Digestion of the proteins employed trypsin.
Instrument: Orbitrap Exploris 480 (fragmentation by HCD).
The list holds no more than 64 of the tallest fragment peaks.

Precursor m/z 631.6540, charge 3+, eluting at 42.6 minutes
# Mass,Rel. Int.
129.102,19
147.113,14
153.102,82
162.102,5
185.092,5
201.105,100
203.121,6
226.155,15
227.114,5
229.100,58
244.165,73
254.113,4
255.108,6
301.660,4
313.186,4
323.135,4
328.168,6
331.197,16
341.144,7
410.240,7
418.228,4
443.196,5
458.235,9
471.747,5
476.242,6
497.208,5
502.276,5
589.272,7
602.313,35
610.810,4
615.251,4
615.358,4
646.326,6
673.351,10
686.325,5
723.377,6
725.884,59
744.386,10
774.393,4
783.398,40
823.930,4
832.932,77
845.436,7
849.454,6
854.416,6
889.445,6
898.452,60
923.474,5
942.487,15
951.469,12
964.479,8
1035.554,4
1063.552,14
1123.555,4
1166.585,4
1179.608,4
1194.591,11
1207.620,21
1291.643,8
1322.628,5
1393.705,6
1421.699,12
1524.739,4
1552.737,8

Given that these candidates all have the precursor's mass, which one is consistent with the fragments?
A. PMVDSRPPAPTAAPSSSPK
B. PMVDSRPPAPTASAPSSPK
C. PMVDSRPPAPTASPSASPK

A (PMVDSRPPAPTAAPSSSPK). Matched b and y ions: 25 for A, 21 for B and 20 for C.

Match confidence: 99%
Ions assigned: y1 147.11, y2 244.17, y3 331.20, y4 418.23, y6 602.31, y6(2+) 301.66, y7 673.35, y8 744.39, y9 845.44, y10 942.49, y10(2+) 471.75, y13 1207.62, y15(2+) 725.88, y16(2+) 783.40, y17(2+) 832.93, y18(2+) 898.45, b2 229.10, b3 328.17, b4 443.20, b6 686.33, b9 951.47, b9(2+) 476.24, b12(2+) 610.81, b13 1291.64, b13(2+) 646.33, y1-H2O 129.10, y2-H2O 226.16, y3-H2O 313.19, y16-H2O(2+) 774.39, y17-H2O(2+) 823.93, y18-H2O(2+) 889.45, a2 201.11, a9 923.47, internal PS 185.09, internal VDSR 458.24